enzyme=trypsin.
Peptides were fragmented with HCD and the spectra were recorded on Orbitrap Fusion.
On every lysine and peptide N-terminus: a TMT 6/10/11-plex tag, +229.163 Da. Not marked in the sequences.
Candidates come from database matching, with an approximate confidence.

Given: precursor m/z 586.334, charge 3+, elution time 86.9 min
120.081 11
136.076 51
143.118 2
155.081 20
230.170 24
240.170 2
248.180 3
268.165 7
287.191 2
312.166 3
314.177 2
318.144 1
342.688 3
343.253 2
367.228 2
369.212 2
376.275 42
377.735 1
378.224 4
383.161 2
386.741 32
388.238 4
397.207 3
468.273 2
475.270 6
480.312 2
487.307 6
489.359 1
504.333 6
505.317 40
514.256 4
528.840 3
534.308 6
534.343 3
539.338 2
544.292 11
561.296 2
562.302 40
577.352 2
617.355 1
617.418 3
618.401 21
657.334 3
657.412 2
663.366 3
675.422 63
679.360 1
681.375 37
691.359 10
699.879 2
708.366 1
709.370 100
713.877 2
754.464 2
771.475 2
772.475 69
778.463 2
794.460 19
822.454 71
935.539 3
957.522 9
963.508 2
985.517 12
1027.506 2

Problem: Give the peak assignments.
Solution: 376.275 -> y_1+, 505.317 -> y_2+, 618.401 -> y_3+, 675.422 -> y_4+, 772.475 -> y_5+, 386.741 -> y_5++, 935.539 -> y_6+, 468.273 -> y_6++, 287.191 -> b_1+, 388.238 -> b_2+, 475.270 -> b_3+, 562.302 -> b_4+, 709.370 -> b_5+, 822.454 -> b_6+, 985.517 -> b_7+, 487.307 -> y_2-H2O+, 657.412 -> y_4-H2O+, 754.464 -> y_5-H2O+, 377.735 -> y_5-H2O++, 378.224 -> y_5-NH3++, 544.292 -> b_4-H2O+, 691.359 -> b_5-H2O+, 534.308 -> a_4+, 681.375 -> a_5+, 794.460 -> a_6+, 957.522 -> a_7+, 155.081 -> PG internal, 268.165 -> PGL internal, 318.144 -> YPG internal, 397.207 -> PGLE internal, 120.081 -> Imm-F, 136.076 -> Imm-Y, 230.170 -> tag ion

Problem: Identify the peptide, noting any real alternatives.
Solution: GTSSFLYPGLEK (prob. 0.99)

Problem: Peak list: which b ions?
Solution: b1, b2, b3, b4, b5, b6 and b7.